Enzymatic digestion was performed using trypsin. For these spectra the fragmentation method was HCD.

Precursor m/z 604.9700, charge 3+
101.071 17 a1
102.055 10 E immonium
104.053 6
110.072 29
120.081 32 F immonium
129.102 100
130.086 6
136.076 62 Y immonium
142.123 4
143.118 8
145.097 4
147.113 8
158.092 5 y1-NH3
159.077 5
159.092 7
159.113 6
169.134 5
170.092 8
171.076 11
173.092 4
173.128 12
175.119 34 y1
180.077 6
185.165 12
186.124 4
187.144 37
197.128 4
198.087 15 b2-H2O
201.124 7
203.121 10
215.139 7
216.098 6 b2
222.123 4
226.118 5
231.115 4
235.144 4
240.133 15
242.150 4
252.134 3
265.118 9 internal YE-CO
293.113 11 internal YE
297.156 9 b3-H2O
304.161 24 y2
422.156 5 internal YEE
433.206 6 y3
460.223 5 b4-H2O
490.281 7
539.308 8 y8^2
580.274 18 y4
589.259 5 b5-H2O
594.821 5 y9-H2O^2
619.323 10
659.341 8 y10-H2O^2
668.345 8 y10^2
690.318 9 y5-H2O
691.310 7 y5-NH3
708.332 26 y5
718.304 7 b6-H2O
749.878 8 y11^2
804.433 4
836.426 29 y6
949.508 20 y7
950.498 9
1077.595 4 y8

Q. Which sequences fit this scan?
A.
- QSVYEEKLKQFEER | very likely, 90%

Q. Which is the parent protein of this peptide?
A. Eukaryotic translation initiation factor 3 subunit A (EIF3A, Q14152), residues 769 to 782.

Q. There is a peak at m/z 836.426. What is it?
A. The signal at m/z 836.426 corresponds to y6, namely the last 6 residues (KQFEER), charge 1+.